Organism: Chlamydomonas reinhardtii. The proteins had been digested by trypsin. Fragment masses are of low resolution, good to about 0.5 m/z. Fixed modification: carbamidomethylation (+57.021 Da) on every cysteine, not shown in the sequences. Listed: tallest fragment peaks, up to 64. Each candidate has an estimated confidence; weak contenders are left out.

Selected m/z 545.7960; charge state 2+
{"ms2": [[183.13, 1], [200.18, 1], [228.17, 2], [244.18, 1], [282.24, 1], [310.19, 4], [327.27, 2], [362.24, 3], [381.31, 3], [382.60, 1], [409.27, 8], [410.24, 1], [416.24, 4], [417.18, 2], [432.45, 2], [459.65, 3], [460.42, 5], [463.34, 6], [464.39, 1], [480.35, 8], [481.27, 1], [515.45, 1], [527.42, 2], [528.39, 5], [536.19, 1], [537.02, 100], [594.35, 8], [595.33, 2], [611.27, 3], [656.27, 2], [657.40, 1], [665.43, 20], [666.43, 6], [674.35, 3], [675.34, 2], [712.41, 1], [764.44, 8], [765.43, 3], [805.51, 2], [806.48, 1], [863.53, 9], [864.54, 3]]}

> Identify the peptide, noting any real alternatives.
  QVVVAMTGASK 99%

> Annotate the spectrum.
228.17 (b2) | 310.19 (b3-NH3) | 327.27 (b3) | 362.24 (y4) | 409.27 (b4-NH3) | 410.24 (b4-NH3 13C) | 432.45 (y9 2+) | 463.34 (y5) | 464.39 (y5 13C) | 480.35 (b5-NH3) | 481.27 (b5-NH3 13C) | 537.02 (precursor-H2O 2+) | 594.35 (y6) | 595.33 (y6 13C) | 665.43 (y7) | 666.43 (y7 13C) | 764.44 (y8) | 765.43 (y8 13C) | 863.53 (y9) | 864.54 (y9 13C)

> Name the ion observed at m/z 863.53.
m/z 863.53: y9, the last 9 residues (VVAMTGASK), charge 1+.